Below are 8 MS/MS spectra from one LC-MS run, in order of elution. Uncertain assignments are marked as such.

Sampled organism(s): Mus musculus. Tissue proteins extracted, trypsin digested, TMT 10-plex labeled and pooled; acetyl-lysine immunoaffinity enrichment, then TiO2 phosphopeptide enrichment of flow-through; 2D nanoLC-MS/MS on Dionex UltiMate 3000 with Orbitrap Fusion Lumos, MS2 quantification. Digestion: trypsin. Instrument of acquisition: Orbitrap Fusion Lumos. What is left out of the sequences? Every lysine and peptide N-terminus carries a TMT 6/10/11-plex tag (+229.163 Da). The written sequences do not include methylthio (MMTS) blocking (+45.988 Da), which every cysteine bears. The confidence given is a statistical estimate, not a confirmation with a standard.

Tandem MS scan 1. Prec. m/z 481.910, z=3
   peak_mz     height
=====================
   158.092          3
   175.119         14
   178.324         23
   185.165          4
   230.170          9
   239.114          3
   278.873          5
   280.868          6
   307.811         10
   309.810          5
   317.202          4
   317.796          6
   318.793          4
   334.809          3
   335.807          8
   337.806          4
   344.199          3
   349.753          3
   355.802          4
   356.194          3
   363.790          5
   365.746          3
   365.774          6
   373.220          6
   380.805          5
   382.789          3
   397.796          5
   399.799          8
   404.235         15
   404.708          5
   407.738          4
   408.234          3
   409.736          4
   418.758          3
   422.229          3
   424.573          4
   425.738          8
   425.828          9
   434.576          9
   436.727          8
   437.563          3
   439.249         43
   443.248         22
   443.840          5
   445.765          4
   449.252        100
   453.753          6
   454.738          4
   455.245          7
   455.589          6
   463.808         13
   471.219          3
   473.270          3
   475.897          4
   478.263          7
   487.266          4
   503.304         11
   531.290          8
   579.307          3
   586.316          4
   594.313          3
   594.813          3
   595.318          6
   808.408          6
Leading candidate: SSVSS(ph)RGTPTR
Est. probability: 55%
Could also be: SSVS(ph)SRGTPTR (40%)
These differ only in where the modification sits.
Labelled peaks, assuming the first: 158.092 (y1-NH3), 175.119 (y1), 230.170 (cleaved tag), 317.202 (b1), 344.199 (y6²⁺), 356.194 (y3-NH3), 373.220 (y3), 404.235 (b2), 408.234 (b6-H3PO4²⁺), 422.229 (y8-H3PO4²⁺), 449.252 (prec-H3PO4³⁺), 471.219 (y8²⁺), 487.266 (b8-H3PO4²⁺), 503.304 (b3), 531.290 (y5), 586.316 (b10-H3PO4²⁺)

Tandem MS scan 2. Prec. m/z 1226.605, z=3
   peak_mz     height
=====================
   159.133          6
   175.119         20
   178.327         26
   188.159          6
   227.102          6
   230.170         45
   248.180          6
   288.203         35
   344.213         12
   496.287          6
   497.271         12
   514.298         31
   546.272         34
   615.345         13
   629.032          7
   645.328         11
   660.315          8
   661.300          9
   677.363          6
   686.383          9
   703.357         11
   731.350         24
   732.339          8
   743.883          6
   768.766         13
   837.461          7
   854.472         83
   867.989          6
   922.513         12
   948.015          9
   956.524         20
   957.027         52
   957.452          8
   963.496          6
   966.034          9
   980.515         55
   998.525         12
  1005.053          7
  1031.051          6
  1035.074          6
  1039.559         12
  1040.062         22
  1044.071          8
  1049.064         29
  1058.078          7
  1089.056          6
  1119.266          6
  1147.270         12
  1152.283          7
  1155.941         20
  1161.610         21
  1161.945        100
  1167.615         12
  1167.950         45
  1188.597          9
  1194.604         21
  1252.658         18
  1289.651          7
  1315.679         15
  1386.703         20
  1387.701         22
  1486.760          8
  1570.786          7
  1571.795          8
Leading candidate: NSDNAPEKGNKS(ph)PSPPPDGS(ph)PAATPEIR
Est. probability: 99%
Calculated mass: 3676.7744 Da
Labelled peaks: 175.119 (y1), 227.102 (PE internal), 230.170 (cleaved tag), 288.203 (y2), 344.213 (b1), 496.287 (y4-H2O), 497.271 (y4-NH3), 514.298 (y4), 546.272 (b3), 615.345 (y5), 645.328 (y13-H3PO4²⁺), 660.315 (b4), 677.363 (b9-H2O²⁺), 686.383 (y6), 703.357 (a5), 731.350 (b5), 854.472 (y8), 956.524 (b12-H3PO4²⁺), 957.452 (b7), 980.515 (y10-H3PO4), 1005.053 (b13-H3PO4²⁺), 1194.604 (b16²⁺), 1289.651 (y13-H3PO4), 1386.703 (y14-H3PO4), 1387.701 (y14-H3PO4 isotope), 1570.786 (y16-H3PO4), 1571.795 (y16-H3PO4 isotope)

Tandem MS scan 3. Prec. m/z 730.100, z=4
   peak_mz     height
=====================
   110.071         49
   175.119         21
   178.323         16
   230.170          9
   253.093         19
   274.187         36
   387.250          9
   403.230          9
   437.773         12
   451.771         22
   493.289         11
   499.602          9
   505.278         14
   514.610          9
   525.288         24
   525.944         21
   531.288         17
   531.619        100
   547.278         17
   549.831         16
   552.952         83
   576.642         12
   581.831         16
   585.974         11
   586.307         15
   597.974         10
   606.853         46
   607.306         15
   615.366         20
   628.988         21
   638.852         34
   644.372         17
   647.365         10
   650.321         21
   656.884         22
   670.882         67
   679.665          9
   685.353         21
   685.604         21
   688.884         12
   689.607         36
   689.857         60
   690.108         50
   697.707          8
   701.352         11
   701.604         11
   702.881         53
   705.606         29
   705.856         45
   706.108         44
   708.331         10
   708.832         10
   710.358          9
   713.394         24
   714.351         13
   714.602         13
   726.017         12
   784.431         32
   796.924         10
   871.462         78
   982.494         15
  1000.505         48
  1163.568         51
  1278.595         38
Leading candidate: GKEEM(ox)LNQHDYESAS(ph)LQEVR
Est. probability: 98%
Calculated mass: 2916.3730 Da
Labelled peaks: 110.071 (immonium H), 175.119 (y1), 230.170 (cleaved tag), 253.093 (HD internal), 274.187 (y2), 387.250 (b3²⁺), 403.230 (y3), 451.771 (b4²⁺), 514.610 (b9³⁺), 525.288 (b5²⁺), 531.288 (y4), 552.952 (b10³⁺), 581.831 (b6²⁺), 607.306 (b11³⁺), 638.852 (b7²⁺), 644.372 (y5), 650.321 (b12³⁺), 702.881 (b8²⁺), 705.606 (prec-H3PO4⁴⁺), 705.856 (prec-H3PO4⁴⁺ isotope), 706.108 (prec-H3PO4⁴⁺ 2nd isotope), 708.331 (y12-H3PO4²⁺), 708.832 (y12-H3PO4²⁺ isotope), 713.394 (y6-H3PO4), 784.431 (y7-H3PO4), 871.462 (y8-H3PO4), 1000.505 (y9-H3PO4), 1163.568 (y10-H3PO4), 1278.595 (y11-H3PO4)

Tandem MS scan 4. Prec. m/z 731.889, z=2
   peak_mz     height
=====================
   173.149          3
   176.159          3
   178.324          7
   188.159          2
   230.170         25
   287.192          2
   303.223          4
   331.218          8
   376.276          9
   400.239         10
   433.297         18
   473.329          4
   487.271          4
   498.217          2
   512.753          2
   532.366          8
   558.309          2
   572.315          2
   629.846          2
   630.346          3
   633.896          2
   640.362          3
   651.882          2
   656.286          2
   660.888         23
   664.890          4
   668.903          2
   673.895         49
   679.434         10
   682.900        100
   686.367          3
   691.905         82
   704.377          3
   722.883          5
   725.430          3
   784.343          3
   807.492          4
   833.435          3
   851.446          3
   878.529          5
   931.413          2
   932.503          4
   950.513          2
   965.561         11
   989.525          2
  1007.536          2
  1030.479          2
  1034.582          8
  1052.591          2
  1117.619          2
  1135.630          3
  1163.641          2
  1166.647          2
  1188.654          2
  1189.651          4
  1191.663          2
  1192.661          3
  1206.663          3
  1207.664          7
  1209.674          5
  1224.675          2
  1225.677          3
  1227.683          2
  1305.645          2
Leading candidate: TS(ph)SAQFVGK
Est. probability: 98%
Calculated mass: 1461.7634 Da
Labelled peaks: 230.170 (cleaved tag), 303.223 (a1), 331.218 (b1), 376.276 (y1), 400.239 (b2-H3PO4), 433.297 (y2), 487.271 (b3-H3PO4), 498.217 (b2), 532.366 (y3), 558.309 (b4-H3PO4), 656.286 (b4), 679.434 (y4), 682.900 (prec-H3PO4²⁺), 686.367 (b5-H3PO4), 722.883 (prec-H2O²⁺), 784.343 (b5), 807.492 (y5), 833.435 (b6-H3PO4), 878.529 (y6), 931.413 (b6), 932.503 (b7-H3PO4), 965.561 (y7), 989.525 (b8-H3PO4), 1030.479 (b7), 1034.582 (y8-H3PO4)

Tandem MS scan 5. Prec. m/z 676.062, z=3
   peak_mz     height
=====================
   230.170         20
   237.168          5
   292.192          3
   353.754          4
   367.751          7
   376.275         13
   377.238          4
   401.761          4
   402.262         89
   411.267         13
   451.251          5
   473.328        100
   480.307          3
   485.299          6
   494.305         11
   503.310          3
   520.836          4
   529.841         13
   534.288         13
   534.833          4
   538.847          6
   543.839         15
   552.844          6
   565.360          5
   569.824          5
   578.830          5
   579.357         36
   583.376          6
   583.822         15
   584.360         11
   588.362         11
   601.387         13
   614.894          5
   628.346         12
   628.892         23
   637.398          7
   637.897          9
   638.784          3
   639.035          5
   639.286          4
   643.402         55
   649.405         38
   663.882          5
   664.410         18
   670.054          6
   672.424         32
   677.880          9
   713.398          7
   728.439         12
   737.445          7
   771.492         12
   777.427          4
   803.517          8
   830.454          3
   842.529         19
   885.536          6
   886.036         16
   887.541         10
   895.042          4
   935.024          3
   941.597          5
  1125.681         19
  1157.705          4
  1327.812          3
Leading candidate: FKS(ph)PSVAVAQPK
Est. probability: 99%
Calculated mass: 2025.1632 Da
Labelled peaks: 230.170 (cleaved tag), 237.168 (y2²⁺), 367.751 (b2²⁺), 376.275 (y1), 377.238 (b1), 402.262 (b3-H3PO4²⁺), 451.251 (b3²⁺), 473.328 (y2), 494.305 (b5-H3PO4²⁺), 534.288 (b5-H2O²⁺), 543.839 (b6-H3PO4²⁺), 579.357 (b7-H3PO4²⁺), 583.376 (y3-H2O), 583.822 (b6-H2O²⁺), 584.360 (y3-NH3), 601.387 (y3), 628.346 (b7²⁺), 628.892 (b8-H3PO4²⁺), 643.402 (prec-H3PO4³⁺), 664.410 (b9-H3PO4²⁺), 670.054 (prec-H2O³⁺), 672.424 (y4), 677.880 (b8²⁺), 713.398 (b9²⁺), 728.439 (b10-H3PO4²⁺), 771.492 (y5), 777.427 (b10²⁺), 803.517 (b3-H3PO4), 842.529 (y6), 941.597 (y7), 1125.681 (y9), 1157.705 (b7-H3PO4), 1327.812 (b9-H3PO4)

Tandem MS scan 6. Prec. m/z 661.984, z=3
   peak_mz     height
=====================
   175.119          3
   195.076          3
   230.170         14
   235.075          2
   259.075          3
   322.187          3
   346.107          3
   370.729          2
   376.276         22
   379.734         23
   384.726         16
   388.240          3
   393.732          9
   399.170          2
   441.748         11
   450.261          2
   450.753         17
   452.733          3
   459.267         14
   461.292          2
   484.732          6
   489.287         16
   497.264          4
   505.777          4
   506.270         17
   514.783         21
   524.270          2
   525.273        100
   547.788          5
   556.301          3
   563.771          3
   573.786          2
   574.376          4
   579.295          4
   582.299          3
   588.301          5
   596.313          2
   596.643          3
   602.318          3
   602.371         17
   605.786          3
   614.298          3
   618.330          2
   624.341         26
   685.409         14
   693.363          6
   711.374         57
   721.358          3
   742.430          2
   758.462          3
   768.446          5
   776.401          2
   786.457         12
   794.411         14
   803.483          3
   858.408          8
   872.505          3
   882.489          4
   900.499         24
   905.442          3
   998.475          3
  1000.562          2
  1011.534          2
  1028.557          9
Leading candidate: TGTLT(ph)TNQM(ox)SVCK
Est. probability: 80%
Could also be: TGTLTT(ph)NQM(ox)SVCK (20%)
These differ only in where the modification sits.
Labelled peaks, assuming the first: 230.170 (cleaved tag), 235.075 (M(ox)S internal), 376.276 (y1), 388.240 (b2), 461.292 (a3), 484.732 (y6-H2O²⁺), 489.287 (b3), 525.273 (y2), 574.376 (a4), 602.371 (b4), 624.341 (y3), 685.409 (b5-H3PO4), 693.363 (y4-H2O), 711.374 (y4), 786.457 (b6-H3PO4), 794.411 (y5-CH4SO), 858.408 (y5), 900.499 (b7-H3PO4), 998.475 (b7), 1028.557 (b8-H3PO4)

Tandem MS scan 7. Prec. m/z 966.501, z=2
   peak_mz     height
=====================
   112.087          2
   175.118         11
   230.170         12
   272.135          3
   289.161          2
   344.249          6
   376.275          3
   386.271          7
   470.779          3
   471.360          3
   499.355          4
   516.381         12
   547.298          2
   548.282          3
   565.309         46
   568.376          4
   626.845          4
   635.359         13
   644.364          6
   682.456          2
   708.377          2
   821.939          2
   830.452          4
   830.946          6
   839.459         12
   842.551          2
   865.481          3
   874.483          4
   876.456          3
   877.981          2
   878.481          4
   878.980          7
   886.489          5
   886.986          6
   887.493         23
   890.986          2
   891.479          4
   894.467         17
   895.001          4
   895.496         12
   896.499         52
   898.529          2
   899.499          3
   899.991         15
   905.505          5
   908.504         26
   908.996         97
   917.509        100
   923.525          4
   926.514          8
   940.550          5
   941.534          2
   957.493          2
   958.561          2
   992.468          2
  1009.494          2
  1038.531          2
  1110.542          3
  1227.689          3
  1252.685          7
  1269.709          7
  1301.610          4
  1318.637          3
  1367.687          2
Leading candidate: RLS(ph)RTDLTDYLNR
Est. probability: 95%
Calculated mass: 1930.9829 Da
Labelled peaks: 112.087 (immonium R-NH3), 175.118 (y1), 230.170 (cleaved tag), 272.135 (y2-NH3), 289.161 (y2), 386.271 (b1), 470.779 (b6-H3PO4²⁺), 471.360 (a2), 499.355 (b2), 547.298 (y4-H2O), 548.282 (y4-NH3), 565.309 (y4), 568.376 (b3-H3PO4), 635.359 (b9-H3PO4²⁺), 830.452 (b12-H3PO4²⁺), 876.456 (y7-H2O), 894.467 (y7), 917.509 (prec-H3PO4²⁺), 940.550 (b6-H3PO4), 957.493 (prec-H2O²⁺), 992.468 (y8-NH3), 1009.494 (y8), 1038.531 (b6), 1110.542 (y9), 1269.709 (b9-H3PO4), 1367.687 (b9)

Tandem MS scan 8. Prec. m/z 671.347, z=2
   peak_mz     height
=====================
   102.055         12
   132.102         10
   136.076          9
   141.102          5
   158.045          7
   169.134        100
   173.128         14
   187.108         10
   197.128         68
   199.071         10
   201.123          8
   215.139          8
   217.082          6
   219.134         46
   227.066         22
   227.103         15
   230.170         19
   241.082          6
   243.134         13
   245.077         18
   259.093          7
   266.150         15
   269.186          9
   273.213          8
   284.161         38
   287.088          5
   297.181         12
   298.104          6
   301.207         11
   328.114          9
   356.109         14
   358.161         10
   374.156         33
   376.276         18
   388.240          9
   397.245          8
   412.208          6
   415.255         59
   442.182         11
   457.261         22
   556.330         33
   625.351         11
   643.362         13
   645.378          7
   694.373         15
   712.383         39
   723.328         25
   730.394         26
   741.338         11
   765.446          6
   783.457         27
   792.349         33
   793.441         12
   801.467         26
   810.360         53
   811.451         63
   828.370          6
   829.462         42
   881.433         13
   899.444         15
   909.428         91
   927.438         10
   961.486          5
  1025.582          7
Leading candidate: ASS(ph)VSSVPVSI
Est. probability: 98%
Calculated mass: 1340.6792 Da
Labelled peaks: 132.102 (y1), 201.123 (y2-H2O), 219.134 (y2), 230.170 (cleaved tag), 266.150 (SVP-H2O internal), 273.213 (a1), 284.161 (SVP internal), 301.207 (b1), 388.240 (b2), 397.245 (y4-H2O), 415.255 (y4), 457.261 (b3-H3PO4), 556.330 (b4-H3PO4), 643.362 (b5-H3PO4), 723.328 (b5-H2O), 730.394 (b6-H3PO4), 741.338 (b5), 810.360 (b6-H2O), 828.370 (b6), 829.462 (b7-H3PO4), 899.444 (a7), 909.428 (b7-H2O), 927.438 (b7), 1025.582 (b9-H3PO4)